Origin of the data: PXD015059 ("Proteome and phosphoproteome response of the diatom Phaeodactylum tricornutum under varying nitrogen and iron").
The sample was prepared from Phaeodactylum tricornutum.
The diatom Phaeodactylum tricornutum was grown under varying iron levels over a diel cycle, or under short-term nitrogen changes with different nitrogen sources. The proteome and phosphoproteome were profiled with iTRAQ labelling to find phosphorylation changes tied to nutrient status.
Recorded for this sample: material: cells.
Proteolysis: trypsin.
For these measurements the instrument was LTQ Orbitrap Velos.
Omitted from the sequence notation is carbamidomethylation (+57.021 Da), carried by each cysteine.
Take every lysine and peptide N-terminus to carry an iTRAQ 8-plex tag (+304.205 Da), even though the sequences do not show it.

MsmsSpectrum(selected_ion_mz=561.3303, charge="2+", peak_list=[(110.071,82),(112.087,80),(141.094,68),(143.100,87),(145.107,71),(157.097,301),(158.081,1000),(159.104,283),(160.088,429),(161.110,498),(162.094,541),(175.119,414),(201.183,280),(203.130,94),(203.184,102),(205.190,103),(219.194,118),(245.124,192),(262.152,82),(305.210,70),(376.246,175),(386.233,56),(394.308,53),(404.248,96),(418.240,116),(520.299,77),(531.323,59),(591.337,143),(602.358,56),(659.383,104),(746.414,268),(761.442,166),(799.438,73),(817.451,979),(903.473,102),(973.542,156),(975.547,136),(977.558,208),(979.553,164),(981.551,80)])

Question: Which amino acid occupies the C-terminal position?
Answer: Residue: arginine (R).

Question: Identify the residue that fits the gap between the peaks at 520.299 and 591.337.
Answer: The step is 71.038; alanine (A) has residue mass 71.037 and matches it.

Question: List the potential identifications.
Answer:
  ASGALGVSR | secure

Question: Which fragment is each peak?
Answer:
| m/z | ion |
|---|---|
| 112.087 | imm. R-NH3 |
| 175.119 | y1 |
| 245.124 | y2-NH3 |
| 262.152 | y2 |
| 305.210 | tag ion |
| 376.246 | b1 |
| 418.240 | y4 |
| 520.299 | b3 |
| 531.323 | y5 |
| 591.337 | b4 |
| 602.358 | y6 |
| 659.383 | y7 |
| 746.414 | y8 |
| 761.442 | b6 |

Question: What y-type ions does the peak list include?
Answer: y1, y2, y4, y5, y6, y7 and y8.

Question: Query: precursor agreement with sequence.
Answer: The m/z calculates to 561.3326, so the error is -4.2 ppm.

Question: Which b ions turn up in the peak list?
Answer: b1, b3, b4 and b6.